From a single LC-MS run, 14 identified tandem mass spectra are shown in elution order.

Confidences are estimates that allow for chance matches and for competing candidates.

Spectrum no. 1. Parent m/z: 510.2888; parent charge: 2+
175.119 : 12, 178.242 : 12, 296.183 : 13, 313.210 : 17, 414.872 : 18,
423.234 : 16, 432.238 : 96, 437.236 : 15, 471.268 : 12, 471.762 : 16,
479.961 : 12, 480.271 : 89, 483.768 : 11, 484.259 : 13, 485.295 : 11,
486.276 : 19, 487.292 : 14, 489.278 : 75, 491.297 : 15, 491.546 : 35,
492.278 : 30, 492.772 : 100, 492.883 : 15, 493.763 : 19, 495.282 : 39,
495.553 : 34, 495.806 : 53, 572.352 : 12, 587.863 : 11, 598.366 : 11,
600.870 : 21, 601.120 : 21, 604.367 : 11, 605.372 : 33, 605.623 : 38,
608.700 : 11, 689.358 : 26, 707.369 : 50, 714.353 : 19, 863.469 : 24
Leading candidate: RRSSASISR
Estimated probability: 0.90
Alternatives: -
Mods: none
Mass error: -0.1 ppm
Order taken from the database: S3-S8
Fragment matches:
m/z 175.119: y1
m/z 296.183: b2-17
m/z 313.210: b2
m/z 423.234: b8(2+)
m/z 432.238: y8(2+)
m/z 689.358: y7-18
m/z 707.369: y7
m/z 863.469: y8

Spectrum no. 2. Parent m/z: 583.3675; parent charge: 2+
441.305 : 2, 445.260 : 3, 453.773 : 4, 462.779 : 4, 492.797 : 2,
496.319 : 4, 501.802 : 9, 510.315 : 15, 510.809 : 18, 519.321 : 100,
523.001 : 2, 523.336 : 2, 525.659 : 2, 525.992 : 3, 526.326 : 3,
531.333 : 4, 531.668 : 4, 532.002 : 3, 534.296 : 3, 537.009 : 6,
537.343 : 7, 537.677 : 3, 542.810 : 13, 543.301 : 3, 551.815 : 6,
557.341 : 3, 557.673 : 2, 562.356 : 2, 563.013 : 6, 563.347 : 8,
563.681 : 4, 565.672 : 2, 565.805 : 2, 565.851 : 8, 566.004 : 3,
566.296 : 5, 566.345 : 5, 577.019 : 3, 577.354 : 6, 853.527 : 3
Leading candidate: RRKQHSLLK
Estimated probability: 0.90
Alternatives: -
Mods: none
Mass error: +0.1 ppm
Order taken from the database: Q4-L7
Fragment matches:
m/z 441.305: b3
m/z 445.260: b7-17(2+)
m/z 453.773: b7(2+)
m/z 496.319: y8-18(2+)
m/z 501.802: b8-17(2+)
m/z 510.315: b8(2+)
m/z 853.527: y7

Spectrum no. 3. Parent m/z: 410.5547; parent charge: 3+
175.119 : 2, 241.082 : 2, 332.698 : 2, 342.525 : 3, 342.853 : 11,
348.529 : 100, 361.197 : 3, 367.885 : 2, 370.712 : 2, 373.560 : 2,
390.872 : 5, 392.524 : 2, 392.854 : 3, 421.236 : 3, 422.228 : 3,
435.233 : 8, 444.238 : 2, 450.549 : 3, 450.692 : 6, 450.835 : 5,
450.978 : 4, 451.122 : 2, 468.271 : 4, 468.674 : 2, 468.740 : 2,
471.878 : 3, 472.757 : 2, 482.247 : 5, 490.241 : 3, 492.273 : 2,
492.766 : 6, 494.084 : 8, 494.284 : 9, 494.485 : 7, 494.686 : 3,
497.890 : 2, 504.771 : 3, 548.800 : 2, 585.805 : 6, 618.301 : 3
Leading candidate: RERGLQERW
Estimated probability: 0.90
Alternatives: -
Mods: none
Mass error: -0.2 ppm
Order taken from the database: R1-E2, R3-L5, R8-W9
Fragment matches:
m/z 361.197: y2
m/z 370.712: b6(2+)
m/z 435.233: b7(2+)
m/z 472.757: y7(2+)
m/z 482.247: b4-17
m/z 490.241: y3
m/z 504.771: b8-17(2+)
m/z 618.301: y4

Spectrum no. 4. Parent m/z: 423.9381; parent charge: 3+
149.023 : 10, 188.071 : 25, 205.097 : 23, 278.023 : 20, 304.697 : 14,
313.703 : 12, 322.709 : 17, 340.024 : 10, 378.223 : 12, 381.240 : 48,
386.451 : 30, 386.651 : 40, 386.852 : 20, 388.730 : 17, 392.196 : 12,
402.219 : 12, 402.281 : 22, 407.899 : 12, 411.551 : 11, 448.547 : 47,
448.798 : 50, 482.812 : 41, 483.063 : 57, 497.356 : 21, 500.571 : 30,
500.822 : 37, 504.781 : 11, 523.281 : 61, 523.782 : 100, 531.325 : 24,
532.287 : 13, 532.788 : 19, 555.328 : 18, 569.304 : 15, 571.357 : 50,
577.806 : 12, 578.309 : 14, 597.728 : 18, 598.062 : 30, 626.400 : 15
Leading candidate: LRVKELEVRK
Estimated probability: 0.90
Alternatives: -
Mods: none
Mass error: -0.3 ppm
Order taken from the database: L1-K4, V8-K10
Fragment matches:
m/z 304.697: b5-18(2+)
m/z 313.703: b5(2+)
m/z 322.709: y5(2+)
m/z 378.223: y6-18(2+)
m/z 402.281: y3
m/z 497.356: b4
m/z 531.325: y4
m/z 626.400: b5

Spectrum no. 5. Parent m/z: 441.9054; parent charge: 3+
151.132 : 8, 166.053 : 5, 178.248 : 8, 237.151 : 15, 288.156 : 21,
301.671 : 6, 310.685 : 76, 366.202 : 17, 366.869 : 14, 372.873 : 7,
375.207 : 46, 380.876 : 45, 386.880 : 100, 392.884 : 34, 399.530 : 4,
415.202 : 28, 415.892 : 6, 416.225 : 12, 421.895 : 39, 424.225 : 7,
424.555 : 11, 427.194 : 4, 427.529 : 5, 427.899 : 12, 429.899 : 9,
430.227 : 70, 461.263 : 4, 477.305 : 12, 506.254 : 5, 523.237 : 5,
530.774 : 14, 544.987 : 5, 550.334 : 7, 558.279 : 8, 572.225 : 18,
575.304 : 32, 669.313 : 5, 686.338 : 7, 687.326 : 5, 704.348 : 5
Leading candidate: RRFDEARARF
Estimated probability: 0.90
Alternatives: -
Mods: none
Mass error: -0.9 ppm
Order taken from the database: F3-D4, A6-F10
Fragment matches:
m/z 288.156: b4(2+)
m/z 310.685: y5(2+)
m/z 366.202: y6-18(2+)
m/z 375.207: y6(2+)
m/z 506.254: y8(2+)
m/z 558.279: b4-17
m/z 575.304: b4
m/z 686.338: b5-18
m/z 687.326: b5-17
m/z 704.348: b5

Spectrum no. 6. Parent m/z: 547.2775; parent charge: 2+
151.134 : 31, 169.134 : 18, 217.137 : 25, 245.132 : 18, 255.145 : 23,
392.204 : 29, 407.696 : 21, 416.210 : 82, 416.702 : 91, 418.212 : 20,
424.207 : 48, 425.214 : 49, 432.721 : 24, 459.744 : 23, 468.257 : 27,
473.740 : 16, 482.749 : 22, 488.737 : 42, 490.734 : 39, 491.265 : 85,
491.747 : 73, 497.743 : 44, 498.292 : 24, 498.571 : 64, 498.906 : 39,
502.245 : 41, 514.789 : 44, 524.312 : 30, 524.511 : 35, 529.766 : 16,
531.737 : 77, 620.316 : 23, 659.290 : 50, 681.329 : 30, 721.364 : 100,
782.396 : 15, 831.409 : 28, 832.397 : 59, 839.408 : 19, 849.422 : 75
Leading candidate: LMQTEVHHV
Estimated probability: 0.99
Alternatives: -
Mods: none
Mass error: +1.7 ppm
Order taken from the database: E5-V6
Fragment matches:
m/z 217.137: a2
m/z 245.132: b2
m/z 255.145: y2
m/z 392.204: y3
m/z 416.210: y7-18(2+)
m/z 416.702: y7-17(2+)
m/z 425.214: y7(2+)
m/z 488.737: b8(2+)
m/z 490.734: y8(2+)
m/z 620.316: y5
m/z 721.364: y6
m/z 831.409: y7-18
m/z 832.397: y7-17
m/z 839.408: b7
m/z 849.422: y7

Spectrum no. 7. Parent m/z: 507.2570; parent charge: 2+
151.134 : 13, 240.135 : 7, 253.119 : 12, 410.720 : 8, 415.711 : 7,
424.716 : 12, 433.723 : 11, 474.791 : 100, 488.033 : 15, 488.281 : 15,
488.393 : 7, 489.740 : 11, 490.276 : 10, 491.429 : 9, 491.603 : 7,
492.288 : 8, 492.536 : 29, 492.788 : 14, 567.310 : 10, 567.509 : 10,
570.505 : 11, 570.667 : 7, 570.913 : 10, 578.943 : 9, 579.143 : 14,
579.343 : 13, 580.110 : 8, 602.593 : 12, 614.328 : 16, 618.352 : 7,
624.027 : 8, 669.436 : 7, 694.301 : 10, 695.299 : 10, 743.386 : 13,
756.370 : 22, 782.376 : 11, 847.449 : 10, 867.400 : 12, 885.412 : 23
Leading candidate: KENGGKFSF
Estimated probability: 0.95
Alternatives: -
Mods: none
Mass error: +1.6 ppm
Order taken from the database: N3-K6
Fragment matches:
m/z 240.135: b2-18
m/z 253.119: y2
m/z 415.711: b8-18(2+)
m/z 424.716: b8(2+)
m/z 614.328: b6
m/z 743.386: b7-18
m/z 756.370: y7
m/z 867.400: y8-18
m/z 885.412: y8

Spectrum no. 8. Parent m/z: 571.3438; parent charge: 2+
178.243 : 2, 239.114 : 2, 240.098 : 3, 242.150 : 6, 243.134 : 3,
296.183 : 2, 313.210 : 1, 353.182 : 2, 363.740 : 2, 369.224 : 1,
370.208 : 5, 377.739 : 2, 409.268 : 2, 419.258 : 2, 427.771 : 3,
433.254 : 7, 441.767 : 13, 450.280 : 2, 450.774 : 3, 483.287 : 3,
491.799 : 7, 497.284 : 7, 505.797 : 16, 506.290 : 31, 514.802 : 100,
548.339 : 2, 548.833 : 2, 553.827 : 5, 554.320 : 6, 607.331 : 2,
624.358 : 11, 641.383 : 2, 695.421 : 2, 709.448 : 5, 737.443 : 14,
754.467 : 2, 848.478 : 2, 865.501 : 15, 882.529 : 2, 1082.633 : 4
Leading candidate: RRISQIQQL
Estimated probability: 0.99
Alternatives: -
Mods: none
Mass error: +0.3 ppm
Order taken from the database: I3-Q5
Fragment matches:
m/z 242.150: y2-18
m/z 243.134: y2-17
m/z 296.183: b2-17
m/z 313.210: b2
m/z 369.224: b6-17(2+)
m/z 370.208: y3-18
m/z 377.739: b6(2+)
m/z 409.268: b3-17
m/z 433.254: b7-17(2+)
m/z 441.767: b7(2+)
m/z 497.284: b8-17(2+)
m/z 505.797: b8(2+)
m/z 624.358: b5-17
m/z 641.383: b5
m/z 737.443: b6-17
m/z 754.467: b6
m/z 865.501: b7-17
m/z 882.529: b7

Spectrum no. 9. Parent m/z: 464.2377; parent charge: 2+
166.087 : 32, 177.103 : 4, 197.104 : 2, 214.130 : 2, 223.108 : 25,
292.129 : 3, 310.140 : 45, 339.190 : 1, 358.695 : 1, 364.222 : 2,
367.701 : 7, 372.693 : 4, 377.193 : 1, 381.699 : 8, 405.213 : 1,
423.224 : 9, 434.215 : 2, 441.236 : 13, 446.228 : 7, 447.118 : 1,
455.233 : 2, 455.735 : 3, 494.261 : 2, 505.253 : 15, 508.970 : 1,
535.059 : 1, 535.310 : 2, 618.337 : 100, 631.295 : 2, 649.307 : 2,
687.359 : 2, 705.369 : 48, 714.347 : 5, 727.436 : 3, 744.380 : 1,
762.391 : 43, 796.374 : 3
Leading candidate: GRYGAISGF
Estimated probability: 0.99
Alternatives: -
Mods: none
Mass error: -0.2 ppm
Order taken from the database: G1-R2
Fragment matches:
m/z 166.087: y1
m/z 197.104: b2-17
m/z 214.130: b2
m/z 223.108: y2
m/z 292.129: y3-18
m/z 310.140: y3
m/z 372.693: b8-18(2+)
m/z 377.193: b3
m/z 381.699: b8(2+)
m/z 405.213: y4-18
m/z 423.224: y4
m/z 434.215: b4
m/z 455.233: parent-18(2+)
m/z 455.735: parent-18(2+) isotope
m/z 494.261: y5
m/z 505.253: b5
m/z 618.337: b6
m/z 687.359: b7-18
m/z 705.369: b7
m/z 714.347: y7
m/z 744.380: b8-18
m/z 762.391: b8

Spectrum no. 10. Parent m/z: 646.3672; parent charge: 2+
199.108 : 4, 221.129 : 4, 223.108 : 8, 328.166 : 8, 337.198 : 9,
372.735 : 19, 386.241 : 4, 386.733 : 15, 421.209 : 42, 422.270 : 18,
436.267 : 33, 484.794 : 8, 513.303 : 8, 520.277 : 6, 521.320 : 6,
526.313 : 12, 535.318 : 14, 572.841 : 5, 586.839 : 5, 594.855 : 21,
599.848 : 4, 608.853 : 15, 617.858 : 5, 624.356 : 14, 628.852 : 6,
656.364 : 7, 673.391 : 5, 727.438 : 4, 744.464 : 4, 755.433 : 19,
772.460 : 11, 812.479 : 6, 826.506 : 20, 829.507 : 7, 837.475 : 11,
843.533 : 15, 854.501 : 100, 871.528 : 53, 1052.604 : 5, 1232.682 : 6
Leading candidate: RRFVNVVPTFG
Estimated probability: 0.99
Alternatives: -
Mods: none
Mass error: +0.1 ppm
Order taken from the database: R1-N5
Fragment matches:
m/z 199.108: int PT
m/z 223.108: y2
m/z 337.198: b5(2+)
m/z 386.733: b6(2+)
m/z 421.209: y4
m/z 436.267: b7(2+)
m/z 484.794: b8(2+)
m/z 520.277: y5
m/z 526.313: b9-18(2+)
m/z 535.318: b9(2+)
m/z 599.848: b10-18(2+)
m/z 608.853: b10(2+)
m/z 656.364: b5-17
m/z 673.391: b5
m/z 744.464: a6
m/z 755.433: b6-17
m/z 772.460: b6
m/z 843.533: a7
m/z 854.501: b7-17
m/z 871.528: b7
m/z 1052.604: b9-17

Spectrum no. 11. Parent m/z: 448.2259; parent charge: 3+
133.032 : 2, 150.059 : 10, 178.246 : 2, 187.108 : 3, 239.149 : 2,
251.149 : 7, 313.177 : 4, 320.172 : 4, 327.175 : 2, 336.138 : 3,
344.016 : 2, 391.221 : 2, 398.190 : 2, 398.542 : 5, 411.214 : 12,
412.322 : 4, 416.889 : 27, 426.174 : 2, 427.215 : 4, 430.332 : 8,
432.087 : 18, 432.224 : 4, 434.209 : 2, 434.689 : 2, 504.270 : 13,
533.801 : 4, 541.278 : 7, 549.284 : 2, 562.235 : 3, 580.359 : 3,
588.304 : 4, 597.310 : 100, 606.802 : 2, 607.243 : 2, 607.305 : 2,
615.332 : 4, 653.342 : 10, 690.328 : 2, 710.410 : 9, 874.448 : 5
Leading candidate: YRYGIKPEWM
Estimated probability: 0.99
Alternatives: -
Mods: none
Mass error: +1.4 ppm
Order taken from the database: Y1-R2, Y3-I5, P7-E8
Fragment matches:
m/z 150.059: y1
m/z 320.172: b2
m/z 327.175: b5(2+)
m/z 336.138: y2
m/z 391.221: b6(2+)
m/z 504.270: b8(2+)
m/z 541.278: int KPEW
m/z 562.235: y4
m/z 588.304: b9-18(2+)
m/z 597.310: b9(2+)
m/z 653.342: b5
m/z 690.328: y5

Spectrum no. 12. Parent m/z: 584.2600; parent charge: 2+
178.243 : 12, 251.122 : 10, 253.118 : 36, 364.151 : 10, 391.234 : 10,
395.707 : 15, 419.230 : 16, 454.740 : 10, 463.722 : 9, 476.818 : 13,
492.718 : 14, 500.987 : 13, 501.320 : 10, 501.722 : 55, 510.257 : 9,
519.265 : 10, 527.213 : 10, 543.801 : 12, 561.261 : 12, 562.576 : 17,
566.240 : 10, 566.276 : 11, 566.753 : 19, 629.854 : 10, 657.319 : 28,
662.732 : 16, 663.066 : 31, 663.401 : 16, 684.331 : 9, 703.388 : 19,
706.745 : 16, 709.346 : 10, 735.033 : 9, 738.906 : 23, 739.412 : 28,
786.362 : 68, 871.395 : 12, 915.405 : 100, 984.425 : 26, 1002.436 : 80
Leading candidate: MFQHIEESF
Estimated probability: 0.99
Alternatives: -
Mods: none
Mass error: -1.0 ppm
Order taken from the database: M1-I5
Fragment matches:
m/z 251.122: a2
m/z 253.118: y2
m/z 364.151: y3-18
m/z 492.718: b8-18(2+)
m/z 501.722: b8(2+)
m/z 527.213: b4-17
m/z 657.319: b5
m/z 786.362: b6
m/z 871.395: y7-18
m/z 915.405: b7
m/z 984.425: b8-18
m/z 1002.436: b8

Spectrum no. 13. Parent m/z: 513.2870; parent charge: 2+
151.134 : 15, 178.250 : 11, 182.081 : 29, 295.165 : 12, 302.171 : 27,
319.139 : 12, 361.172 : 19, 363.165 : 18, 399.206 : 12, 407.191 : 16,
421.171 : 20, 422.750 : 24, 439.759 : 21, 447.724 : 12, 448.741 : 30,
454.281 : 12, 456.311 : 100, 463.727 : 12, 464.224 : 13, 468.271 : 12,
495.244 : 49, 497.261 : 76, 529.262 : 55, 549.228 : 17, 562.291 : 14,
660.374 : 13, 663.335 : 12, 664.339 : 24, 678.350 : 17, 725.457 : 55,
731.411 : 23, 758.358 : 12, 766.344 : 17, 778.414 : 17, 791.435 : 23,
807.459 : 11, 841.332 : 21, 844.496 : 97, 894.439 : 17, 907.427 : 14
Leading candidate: FAKLAEALY
Estimated probability: 0.99
Alternatives: -
Mods: none
Mass error: +0.1 ppm
Order taken from the database: K3-A5
Fragment matches:
m/z 182.081: y1
m/z 295.165: y2
m/z 422.750: b8(2+)
m/z 439.759: y8(2+)
m/z 495.244: y4
m/z 660.374: b6
m/z 731.411: b7
m/z 807.459: y7
m/z 844.496: b8

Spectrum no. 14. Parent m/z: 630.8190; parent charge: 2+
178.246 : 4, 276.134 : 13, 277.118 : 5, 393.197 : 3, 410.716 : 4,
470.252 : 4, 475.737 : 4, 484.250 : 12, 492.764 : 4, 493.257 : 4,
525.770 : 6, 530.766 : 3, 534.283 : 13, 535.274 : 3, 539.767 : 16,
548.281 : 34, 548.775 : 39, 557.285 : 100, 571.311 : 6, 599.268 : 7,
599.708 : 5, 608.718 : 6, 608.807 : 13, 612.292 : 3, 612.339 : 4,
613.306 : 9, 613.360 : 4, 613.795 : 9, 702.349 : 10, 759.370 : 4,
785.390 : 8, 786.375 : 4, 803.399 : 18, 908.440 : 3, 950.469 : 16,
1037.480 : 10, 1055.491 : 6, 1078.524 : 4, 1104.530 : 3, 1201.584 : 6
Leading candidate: RRFQMTFQF
Estimated probability: 0.99
Alternatives: -
Mods: none
Mass error: +0.1 ppm
Order taken from the database: R2-T6
Fragment matches:
m/z 276.134: y2-18
m/z 277.118: y2-17
m/z 410.716: b6(2+)
m/z 475.737: b7-17(2+)
m/z 484.250: b7(2+)
m/z 539.767: b8-17(2+)
m/z 548.281: b8(2+)
m/z 571.311: b4-17
m/z 702.349: b5-17
m/z 803.399: b6-17
m/z 950.469: b7-17
m/z 1078.524: b8-17
m/z 1104.530: y8

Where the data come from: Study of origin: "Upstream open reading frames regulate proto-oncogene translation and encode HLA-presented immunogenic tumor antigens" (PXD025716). This one is from Homo sapiens. Recorded for this sample: material: CD34-enriched hematopoietic progenitor cells from mobilized blood; clinical group: benign (no hematological malignancy); extract: HLA class I peptides (W6/32 immunoaffinity); method: nano-LC-MS/MS, Orbitrap Fusion Lumos, CID, positive. These peptides were analyzed without prior protease digestion. The fragments were produced by CID.